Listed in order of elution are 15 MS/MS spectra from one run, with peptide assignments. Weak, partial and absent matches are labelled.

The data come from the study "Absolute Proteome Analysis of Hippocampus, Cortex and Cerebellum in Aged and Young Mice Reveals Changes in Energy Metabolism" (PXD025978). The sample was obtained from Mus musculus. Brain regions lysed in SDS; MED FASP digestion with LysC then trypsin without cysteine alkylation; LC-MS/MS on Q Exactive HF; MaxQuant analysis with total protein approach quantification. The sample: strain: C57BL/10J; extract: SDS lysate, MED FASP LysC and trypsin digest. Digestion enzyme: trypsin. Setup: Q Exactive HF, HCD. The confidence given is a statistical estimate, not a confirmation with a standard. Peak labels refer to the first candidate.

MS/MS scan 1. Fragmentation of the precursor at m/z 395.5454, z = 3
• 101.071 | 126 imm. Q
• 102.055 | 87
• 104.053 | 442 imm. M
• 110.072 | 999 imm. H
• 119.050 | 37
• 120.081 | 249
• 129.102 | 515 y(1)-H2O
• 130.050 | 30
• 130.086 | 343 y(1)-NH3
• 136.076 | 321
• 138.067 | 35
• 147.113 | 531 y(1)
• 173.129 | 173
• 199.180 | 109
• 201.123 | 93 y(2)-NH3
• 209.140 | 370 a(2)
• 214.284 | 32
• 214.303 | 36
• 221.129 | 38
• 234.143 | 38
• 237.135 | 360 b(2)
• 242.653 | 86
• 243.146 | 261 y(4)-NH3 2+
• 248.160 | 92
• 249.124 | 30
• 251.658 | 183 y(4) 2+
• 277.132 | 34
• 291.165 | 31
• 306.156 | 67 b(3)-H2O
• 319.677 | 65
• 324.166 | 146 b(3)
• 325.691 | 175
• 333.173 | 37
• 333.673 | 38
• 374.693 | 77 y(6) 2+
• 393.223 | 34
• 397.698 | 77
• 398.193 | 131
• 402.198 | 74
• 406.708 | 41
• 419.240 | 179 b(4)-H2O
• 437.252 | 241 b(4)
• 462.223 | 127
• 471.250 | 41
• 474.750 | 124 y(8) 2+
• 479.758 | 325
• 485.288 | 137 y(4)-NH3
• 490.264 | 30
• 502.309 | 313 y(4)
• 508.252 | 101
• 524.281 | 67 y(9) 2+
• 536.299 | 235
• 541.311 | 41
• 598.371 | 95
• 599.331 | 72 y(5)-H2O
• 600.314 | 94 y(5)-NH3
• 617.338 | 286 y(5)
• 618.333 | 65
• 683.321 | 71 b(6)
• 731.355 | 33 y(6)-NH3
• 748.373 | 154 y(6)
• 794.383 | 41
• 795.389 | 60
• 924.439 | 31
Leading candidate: HVSLMDQRAK
Probability: 99%
Error: +1.0 ppm
Intensity explained: 65%
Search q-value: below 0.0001
Protein's organism: Mus musculus

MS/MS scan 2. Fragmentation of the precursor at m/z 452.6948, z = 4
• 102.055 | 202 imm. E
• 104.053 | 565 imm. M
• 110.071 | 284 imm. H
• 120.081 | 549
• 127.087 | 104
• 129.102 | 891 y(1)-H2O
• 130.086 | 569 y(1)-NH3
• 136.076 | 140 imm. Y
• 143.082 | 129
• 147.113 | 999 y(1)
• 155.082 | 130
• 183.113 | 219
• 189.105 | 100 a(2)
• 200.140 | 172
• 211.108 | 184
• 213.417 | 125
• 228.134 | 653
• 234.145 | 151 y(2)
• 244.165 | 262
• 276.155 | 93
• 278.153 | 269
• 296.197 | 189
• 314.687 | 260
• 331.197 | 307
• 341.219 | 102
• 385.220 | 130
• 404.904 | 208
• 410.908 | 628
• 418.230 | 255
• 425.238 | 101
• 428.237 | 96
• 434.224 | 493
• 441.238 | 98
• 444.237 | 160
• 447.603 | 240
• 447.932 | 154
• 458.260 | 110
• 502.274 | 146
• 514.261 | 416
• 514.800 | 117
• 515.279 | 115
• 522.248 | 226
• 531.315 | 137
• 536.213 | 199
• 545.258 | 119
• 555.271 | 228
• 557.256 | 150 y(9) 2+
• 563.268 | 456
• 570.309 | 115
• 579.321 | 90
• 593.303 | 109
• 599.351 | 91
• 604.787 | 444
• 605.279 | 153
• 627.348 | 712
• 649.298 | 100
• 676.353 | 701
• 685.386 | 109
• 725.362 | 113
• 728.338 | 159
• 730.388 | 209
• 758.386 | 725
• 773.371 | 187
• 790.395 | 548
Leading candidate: LCSMEMGQEHQYHSK
Probability: 60%
Next best: another sequence or form (40%)

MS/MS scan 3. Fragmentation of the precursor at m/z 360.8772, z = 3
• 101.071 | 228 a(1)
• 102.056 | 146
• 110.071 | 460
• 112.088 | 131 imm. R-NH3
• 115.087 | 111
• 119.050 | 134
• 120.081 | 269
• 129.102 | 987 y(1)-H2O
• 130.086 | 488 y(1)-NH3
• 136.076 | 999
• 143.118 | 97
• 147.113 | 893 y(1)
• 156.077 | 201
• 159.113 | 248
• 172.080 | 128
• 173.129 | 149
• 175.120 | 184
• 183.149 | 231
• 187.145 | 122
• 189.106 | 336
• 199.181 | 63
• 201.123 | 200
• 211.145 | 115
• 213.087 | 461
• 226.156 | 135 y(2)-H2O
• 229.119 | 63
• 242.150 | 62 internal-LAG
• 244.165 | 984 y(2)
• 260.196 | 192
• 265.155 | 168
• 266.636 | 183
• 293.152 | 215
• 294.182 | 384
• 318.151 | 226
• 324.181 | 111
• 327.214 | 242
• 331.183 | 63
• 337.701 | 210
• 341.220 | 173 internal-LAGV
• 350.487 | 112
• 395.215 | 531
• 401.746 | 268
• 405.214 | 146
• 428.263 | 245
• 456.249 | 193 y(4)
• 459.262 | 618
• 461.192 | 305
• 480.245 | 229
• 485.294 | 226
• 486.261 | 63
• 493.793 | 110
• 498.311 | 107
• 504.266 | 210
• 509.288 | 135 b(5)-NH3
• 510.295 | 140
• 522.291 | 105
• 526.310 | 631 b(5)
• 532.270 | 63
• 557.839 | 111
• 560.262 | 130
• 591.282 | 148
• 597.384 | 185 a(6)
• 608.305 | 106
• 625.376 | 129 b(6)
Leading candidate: QRLAGVPDPK
Probability: 90%
Error: +0.9 ppm
Intensity explained: 33%
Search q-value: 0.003
Protein's organism: Mus musculus

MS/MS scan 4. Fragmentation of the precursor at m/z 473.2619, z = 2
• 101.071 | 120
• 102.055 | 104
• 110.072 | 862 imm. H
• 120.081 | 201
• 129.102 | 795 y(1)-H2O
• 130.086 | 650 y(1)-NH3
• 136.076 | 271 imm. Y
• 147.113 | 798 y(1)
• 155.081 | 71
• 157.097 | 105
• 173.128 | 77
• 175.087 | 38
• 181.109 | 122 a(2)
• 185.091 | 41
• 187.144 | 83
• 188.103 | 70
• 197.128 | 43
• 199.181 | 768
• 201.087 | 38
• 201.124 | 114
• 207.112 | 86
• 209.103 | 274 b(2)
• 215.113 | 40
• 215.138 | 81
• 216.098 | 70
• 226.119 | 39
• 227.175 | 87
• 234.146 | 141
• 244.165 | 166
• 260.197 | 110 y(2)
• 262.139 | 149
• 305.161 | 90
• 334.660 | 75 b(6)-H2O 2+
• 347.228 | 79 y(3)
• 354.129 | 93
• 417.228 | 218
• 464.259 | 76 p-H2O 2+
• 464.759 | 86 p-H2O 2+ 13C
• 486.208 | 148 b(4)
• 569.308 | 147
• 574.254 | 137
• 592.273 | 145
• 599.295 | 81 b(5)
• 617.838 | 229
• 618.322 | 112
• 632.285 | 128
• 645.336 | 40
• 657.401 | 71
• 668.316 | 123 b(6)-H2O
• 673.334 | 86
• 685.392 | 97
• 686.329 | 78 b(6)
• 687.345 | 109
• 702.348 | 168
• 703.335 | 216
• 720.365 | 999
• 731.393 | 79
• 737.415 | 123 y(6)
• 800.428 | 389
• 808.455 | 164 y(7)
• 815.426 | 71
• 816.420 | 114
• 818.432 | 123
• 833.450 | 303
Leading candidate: HAYNISLK
Probability: 99%
Error: +1.4 ppm
Intensity explained: 42%
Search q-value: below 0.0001
Protein's organism: Mus musculus

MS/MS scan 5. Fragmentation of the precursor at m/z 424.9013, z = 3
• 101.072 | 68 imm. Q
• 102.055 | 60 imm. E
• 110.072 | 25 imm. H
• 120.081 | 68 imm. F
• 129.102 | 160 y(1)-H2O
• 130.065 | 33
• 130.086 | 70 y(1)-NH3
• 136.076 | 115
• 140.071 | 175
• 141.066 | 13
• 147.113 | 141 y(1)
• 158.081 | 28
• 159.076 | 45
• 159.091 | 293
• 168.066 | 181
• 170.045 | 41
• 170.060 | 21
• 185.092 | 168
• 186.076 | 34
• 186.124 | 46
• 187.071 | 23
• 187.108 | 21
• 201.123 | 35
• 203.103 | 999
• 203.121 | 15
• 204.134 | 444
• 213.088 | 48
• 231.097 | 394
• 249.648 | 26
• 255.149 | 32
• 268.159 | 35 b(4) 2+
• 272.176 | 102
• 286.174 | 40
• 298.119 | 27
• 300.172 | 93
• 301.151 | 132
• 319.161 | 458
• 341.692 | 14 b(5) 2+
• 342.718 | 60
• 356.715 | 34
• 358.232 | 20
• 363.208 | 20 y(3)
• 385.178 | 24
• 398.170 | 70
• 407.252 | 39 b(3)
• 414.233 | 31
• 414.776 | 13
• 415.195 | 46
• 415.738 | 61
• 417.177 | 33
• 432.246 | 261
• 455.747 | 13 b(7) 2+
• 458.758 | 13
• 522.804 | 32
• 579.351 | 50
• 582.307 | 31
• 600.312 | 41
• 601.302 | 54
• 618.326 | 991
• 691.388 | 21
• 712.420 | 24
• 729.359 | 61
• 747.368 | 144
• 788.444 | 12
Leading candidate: RIHQFVECLK
Probability: 90%
Error: +0.9 ppm
Intensity explained: 10%
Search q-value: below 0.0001
Protein's organism: Mus musculus
Looks chimeric with: TEWLDGK, 2+, precursor 424.71. Ions: y(2) 204.134, b(2) 231.097, y(3) 319.161, b(3) 417.177, y(4) 432.246, y(5) 618.326, y(6) 747.368

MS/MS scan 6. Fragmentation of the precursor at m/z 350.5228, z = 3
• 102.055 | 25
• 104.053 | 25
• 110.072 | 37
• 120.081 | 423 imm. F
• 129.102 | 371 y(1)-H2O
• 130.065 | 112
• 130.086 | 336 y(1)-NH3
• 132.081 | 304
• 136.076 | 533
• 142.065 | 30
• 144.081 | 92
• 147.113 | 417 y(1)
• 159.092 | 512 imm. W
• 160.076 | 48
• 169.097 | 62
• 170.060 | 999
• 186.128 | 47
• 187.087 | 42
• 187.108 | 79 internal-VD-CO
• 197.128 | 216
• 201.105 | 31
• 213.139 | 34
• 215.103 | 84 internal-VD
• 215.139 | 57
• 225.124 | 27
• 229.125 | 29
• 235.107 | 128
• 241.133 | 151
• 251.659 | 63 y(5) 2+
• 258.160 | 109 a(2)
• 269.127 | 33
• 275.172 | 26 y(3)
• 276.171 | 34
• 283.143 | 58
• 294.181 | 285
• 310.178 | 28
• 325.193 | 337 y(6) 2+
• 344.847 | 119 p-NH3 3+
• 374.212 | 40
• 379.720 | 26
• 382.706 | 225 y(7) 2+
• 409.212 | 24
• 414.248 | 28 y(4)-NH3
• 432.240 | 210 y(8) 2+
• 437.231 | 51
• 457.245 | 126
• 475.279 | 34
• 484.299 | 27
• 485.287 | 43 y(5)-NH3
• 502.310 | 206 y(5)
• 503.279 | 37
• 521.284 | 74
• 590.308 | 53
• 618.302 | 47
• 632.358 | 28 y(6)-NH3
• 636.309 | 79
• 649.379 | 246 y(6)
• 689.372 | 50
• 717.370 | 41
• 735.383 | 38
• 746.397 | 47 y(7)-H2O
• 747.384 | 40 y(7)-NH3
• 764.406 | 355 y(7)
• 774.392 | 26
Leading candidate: WVDFARGAK
Probability: 99%
Error: +1.1 ppm
Intensity explained: 50%
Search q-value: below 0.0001
Protein's organism: Mus musculus

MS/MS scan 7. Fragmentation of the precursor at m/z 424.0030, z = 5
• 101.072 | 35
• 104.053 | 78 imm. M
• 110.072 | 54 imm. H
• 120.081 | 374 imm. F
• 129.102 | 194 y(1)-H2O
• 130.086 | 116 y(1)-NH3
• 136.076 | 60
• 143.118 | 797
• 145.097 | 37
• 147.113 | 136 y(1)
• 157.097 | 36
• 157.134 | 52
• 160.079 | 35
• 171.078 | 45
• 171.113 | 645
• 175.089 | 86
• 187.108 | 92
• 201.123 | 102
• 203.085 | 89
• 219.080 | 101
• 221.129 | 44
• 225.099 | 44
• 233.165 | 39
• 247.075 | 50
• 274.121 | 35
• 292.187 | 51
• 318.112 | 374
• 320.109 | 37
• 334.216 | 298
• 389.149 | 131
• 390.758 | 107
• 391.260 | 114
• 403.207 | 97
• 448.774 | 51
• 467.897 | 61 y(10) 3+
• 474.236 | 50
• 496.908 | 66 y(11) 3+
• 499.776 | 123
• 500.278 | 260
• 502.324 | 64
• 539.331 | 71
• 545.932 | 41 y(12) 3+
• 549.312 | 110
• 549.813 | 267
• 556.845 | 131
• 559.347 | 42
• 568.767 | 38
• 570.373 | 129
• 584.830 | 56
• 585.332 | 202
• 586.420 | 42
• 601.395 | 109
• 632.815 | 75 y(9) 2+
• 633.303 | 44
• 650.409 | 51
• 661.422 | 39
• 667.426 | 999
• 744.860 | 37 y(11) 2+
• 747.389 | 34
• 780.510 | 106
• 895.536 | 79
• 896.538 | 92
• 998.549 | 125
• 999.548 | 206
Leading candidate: MTTFFSHNFNEDRWRK
Probability: 90%
Error: +2.0 ppm
Intensity explained: 15%
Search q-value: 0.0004
Protein's organism: Mus musculus
Looks chimeric with: VAVCDIPPRGLK, 3+, precursor 423.25. Ions: b(2) 171.113, y(5) 570.373, y(6) 667.426, y(7) 780.510, y(8) 895.536, y(9) 998.549

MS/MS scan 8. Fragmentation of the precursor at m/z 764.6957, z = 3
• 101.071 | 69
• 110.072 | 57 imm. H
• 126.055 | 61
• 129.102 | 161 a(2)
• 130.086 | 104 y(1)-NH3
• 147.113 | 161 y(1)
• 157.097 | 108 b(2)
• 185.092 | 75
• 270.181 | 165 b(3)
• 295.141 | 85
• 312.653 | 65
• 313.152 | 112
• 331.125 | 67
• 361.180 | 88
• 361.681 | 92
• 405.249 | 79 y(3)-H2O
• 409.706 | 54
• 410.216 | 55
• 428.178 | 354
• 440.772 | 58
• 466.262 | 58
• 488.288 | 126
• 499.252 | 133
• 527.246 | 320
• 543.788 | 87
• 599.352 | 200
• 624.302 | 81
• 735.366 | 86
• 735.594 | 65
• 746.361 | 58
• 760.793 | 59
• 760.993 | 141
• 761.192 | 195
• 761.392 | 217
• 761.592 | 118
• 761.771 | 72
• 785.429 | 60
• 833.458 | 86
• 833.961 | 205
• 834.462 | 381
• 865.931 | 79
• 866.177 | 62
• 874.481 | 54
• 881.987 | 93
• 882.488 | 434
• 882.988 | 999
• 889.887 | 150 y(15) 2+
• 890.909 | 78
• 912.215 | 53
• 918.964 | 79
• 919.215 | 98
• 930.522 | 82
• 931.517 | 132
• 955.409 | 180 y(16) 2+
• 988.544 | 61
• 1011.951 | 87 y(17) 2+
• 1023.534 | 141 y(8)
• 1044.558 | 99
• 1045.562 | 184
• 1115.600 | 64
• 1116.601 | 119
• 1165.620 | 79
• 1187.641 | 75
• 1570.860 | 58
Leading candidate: GVIIMGEDDDSHPSEMRLYK
Probability: 90%
Error: +3.9 ppm
Intensity explained: 17%
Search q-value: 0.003
Protein's organism: Mus musculus

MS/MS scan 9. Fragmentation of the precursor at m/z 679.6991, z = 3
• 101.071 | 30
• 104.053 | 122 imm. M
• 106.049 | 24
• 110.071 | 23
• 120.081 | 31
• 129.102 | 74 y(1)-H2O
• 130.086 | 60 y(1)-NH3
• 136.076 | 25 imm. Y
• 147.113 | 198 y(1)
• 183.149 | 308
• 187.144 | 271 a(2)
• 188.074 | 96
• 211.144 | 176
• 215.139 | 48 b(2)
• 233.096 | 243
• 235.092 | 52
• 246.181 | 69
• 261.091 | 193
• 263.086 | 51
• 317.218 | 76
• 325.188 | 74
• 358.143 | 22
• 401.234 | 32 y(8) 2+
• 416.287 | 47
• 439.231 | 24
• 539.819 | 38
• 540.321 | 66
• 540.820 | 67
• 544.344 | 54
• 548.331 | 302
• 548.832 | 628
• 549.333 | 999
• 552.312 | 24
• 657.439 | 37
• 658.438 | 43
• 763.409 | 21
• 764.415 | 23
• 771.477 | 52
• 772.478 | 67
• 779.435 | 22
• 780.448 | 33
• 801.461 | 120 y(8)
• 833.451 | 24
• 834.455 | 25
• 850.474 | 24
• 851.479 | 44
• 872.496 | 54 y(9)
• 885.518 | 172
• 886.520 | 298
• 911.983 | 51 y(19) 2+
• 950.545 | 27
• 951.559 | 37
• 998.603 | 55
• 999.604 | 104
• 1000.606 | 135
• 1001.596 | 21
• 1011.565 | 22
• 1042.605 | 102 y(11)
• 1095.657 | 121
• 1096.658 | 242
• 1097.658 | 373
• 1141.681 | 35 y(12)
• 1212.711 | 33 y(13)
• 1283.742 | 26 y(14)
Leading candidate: TIGSTYMAAVGLAPTAGTRAK
Probability: 90%
Error: +1.5 ppm
Intensity explained: 18%
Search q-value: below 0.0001
Protein's organism: Mus musculus
Looks chimeric with: MEPLNNLQVAVK, 2+, precursor 678.37. Ions: y(2) 246.181, b(2) 261.091, y(3) 317.218, b(3) 358.143, y(4) 416.287, y(5) 544.344, y(7) 771.477, y(8) 885.518, y(9) 998.603, y(10) 1095.657

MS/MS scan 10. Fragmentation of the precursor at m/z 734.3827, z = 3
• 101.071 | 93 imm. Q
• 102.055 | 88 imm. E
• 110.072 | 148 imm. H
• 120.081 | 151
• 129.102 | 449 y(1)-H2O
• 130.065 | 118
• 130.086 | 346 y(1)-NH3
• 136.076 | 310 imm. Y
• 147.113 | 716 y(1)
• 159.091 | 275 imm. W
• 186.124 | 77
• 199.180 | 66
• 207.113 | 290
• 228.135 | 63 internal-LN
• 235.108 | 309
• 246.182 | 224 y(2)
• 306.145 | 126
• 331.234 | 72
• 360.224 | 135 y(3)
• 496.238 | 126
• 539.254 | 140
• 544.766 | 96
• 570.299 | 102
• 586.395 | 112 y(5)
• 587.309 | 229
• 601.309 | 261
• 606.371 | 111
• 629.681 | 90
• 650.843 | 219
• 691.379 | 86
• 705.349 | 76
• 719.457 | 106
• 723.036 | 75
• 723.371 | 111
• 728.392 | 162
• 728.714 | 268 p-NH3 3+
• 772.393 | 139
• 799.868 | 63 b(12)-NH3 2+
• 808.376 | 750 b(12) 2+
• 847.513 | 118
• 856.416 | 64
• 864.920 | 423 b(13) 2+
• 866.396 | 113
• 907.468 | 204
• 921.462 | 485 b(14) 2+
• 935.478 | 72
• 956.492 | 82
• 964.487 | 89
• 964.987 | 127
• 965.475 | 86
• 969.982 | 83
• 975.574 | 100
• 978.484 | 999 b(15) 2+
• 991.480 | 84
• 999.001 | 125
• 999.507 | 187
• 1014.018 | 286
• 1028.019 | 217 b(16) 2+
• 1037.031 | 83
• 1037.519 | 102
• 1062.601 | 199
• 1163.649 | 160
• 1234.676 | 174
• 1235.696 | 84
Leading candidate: WEMARHLREYQDLLNVK
Probability: 90%
Error: +2.3 ppm
Intensity explained: 51%
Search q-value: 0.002
Protein's organism: Mus musculus

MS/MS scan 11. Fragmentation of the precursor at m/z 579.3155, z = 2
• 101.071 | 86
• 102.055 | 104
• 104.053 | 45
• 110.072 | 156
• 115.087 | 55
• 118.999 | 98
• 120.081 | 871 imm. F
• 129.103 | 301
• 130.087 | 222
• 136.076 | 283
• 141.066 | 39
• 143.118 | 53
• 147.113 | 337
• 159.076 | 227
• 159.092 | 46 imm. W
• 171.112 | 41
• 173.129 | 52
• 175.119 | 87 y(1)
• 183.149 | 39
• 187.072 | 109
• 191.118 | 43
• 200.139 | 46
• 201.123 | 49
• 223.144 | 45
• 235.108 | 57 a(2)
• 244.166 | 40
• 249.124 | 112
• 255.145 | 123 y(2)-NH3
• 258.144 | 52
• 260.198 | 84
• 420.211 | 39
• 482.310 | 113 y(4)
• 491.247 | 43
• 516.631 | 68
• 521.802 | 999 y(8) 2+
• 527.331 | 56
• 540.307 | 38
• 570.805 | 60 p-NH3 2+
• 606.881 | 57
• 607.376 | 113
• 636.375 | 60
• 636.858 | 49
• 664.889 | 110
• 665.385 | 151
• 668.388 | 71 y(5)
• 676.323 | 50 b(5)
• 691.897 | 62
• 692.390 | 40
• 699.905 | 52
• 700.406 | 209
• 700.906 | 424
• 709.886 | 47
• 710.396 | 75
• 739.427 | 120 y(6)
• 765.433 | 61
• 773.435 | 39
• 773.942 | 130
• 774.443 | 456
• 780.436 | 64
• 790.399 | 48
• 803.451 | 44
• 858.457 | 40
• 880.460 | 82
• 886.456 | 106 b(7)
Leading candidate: DFRAWPLPR
Probability: 99%
Error: +2.0 ppm
Intensity explained: 33%
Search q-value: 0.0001
Protein's organism: Mus musculus

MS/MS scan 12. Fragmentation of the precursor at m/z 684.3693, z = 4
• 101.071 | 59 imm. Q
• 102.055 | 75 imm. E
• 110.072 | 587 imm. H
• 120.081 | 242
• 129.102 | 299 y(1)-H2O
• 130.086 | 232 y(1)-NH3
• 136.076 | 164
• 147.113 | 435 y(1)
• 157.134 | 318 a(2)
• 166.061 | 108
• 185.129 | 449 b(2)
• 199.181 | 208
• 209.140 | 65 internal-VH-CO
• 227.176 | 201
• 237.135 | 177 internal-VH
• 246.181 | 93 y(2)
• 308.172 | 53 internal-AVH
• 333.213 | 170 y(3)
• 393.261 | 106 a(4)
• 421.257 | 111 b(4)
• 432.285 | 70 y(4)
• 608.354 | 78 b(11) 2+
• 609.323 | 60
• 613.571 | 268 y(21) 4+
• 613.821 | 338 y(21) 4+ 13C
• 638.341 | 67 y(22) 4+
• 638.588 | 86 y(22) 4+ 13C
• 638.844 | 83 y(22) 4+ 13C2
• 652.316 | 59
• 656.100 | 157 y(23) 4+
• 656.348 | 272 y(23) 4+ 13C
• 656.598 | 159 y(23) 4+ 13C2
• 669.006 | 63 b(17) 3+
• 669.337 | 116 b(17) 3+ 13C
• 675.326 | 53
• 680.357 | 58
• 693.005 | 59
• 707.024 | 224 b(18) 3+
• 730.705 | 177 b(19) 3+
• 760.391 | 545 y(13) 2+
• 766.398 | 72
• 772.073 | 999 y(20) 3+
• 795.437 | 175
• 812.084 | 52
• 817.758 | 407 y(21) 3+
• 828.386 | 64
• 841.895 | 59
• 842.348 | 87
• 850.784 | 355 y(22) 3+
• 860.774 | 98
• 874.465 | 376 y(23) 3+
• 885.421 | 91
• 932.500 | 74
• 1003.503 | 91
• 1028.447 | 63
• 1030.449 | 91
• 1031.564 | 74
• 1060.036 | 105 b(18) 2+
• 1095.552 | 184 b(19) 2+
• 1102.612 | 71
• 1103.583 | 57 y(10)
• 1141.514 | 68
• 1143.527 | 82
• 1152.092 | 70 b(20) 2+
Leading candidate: IAVHPLREAIDMRENMQNAIVSVK
Probability: 99%
Error: +2.3 ppm
Intensity explained: 77%
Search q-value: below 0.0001
Protein's organism: Mus musculus

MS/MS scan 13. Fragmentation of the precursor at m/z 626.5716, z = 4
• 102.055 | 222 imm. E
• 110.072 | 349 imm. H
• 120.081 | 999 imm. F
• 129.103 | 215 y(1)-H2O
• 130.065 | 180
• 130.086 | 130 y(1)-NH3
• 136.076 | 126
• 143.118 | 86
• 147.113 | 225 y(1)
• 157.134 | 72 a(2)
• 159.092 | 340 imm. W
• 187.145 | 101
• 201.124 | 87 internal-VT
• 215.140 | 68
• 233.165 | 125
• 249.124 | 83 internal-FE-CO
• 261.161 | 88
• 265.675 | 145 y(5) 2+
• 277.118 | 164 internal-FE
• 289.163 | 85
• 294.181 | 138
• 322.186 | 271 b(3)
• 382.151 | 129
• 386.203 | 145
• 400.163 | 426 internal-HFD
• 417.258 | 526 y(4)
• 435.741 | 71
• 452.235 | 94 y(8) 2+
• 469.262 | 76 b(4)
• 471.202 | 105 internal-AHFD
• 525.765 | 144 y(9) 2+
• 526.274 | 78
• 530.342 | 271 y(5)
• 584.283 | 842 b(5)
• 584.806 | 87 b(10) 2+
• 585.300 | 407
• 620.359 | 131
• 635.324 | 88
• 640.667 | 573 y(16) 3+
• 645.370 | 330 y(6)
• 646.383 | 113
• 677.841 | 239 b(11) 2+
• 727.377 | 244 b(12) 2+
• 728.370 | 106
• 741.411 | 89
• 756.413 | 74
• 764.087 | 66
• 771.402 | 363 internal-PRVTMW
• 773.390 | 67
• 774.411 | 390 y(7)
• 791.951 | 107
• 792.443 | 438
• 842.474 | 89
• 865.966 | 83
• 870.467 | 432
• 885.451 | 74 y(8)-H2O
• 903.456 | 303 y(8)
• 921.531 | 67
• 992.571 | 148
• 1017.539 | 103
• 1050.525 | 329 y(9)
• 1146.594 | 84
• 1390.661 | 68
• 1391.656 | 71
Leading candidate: LAHFDPRVTMWVFEEDIGGRK
Probability: 99%
Error: +3.8 ppm
Intensity explained: 67%
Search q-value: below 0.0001
Protein's organism: Mus musculus

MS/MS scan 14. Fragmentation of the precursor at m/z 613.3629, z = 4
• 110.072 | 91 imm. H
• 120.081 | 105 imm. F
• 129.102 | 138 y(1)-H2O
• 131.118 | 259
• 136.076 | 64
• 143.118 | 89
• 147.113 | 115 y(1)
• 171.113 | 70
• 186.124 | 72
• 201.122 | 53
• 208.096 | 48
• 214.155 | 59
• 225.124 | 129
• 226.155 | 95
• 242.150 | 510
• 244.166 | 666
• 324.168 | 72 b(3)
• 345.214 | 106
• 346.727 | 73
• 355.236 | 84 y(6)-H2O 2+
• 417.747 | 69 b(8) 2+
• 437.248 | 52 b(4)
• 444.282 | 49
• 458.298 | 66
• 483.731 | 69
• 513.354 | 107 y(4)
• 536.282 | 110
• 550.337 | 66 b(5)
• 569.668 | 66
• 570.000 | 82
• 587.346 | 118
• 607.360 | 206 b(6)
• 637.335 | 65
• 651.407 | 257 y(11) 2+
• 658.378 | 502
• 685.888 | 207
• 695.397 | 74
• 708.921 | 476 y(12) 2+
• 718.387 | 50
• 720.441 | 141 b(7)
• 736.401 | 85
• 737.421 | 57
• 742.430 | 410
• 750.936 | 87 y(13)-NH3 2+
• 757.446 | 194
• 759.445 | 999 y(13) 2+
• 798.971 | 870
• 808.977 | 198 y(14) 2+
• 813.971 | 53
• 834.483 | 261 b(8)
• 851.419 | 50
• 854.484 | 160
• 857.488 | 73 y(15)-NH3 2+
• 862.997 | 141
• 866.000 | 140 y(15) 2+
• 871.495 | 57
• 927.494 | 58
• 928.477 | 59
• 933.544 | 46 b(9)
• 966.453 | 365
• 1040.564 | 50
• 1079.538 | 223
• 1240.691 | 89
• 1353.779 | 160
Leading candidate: VSHLLGINVTDFTRGILTPRIK
Probability: 99%
Error: +2.3 ppm
Intensity explained: 36%
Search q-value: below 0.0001
Protein's organism: Mus musculus
Looks chimeric with: GLEHVTVDDLVAEITPK, 3+, precursor 612.66. Ions: b(2) 171.113, y(2) 244.166, y(3) 345.214, y(4) 458.298, b(5) 536.282, b(6) 637.335, y(6) 658.378, b(7) 736.401, y(7) 757.446, b(9) 966.453, b(10) 1079.538

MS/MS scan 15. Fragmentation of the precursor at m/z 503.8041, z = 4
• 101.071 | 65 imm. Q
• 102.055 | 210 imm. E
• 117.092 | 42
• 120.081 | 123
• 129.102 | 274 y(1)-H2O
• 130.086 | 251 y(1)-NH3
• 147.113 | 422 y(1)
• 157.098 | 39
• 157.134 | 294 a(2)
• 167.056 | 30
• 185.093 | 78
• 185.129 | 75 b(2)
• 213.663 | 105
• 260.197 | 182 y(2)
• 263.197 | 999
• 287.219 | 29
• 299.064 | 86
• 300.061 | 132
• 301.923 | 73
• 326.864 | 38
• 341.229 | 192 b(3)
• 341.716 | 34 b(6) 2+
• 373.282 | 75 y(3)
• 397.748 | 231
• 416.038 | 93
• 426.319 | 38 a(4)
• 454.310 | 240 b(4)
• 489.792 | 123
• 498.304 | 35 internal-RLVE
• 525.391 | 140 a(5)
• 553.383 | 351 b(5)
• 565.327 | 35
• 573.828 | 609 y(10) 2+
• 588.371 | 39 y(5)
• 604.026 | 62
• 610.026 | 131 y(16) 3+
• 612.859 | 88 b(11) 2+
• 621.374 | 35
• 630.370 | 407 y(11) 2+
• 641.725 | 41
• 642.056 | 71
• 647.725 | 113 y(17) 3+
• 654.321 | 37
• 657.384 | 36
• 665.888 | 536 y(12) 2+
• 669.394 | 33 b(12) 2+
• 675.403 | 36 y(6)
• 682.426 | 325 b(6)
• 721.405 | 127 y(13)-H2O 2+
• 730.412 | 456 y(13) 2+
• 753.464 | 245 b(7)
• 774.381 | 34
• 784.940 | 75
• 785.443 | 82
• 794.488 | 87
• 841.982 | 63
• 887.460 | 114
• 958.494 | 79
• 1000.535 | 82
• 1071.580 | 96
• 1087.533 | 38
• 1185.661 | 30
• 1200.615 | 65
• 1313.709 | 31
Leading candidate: ALRLVEAISRDLSSQLLK
Probability: 99%
Error: +4.1 ppm
Intensity explained: 64%
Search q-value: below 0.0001
Protein's organism: Mus musculus